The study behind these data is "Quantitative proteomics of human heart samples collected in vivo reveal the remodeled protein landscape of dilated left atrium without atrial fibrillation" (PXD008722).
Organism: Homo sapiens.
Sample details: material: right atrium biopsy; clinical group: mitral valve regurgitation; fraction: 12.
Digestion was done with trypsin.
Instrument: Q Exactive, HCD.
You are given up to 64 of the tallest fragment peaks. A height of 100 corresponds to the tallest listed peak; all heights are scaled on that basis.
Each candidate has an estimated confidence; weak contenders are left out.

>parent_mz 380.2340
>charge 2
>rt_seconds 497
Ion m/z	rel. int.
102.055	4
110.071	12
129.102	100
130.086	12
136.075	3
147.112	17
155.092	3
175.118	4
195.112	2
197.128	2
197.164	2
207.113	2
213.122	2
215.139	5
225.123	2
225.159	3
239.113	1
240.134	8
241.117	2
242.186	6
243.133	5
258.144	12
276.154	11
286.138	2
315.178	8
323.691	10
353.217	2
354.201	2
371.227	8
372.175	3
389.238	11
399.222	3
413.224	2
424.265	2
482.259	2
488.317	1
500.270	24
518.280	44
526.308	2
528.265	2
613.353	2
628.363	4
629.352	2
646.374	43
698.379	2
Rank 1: LTGVLEK, 0.45; or TLGVLEK, 0.30; or another sequence or form, 0.25
Two adjacent residues could be the other way round.
Measured neutral mass: 758.453 Da
Peak assignments (best match):
102.055,imm. E
129.102,y1-18
130.086,y1-17
147.112,y1
197.128,b2-18
215.139,b2
258.144,y2-18
276.154,y2
315.178,y6-17^2
323.691,y6^2
353.217,b4-18
371.227,b4
389.238,y3
399.222,int(GVLE)
613.353,b6
628.363,y6-18
629.352,y6-17
646.374,y6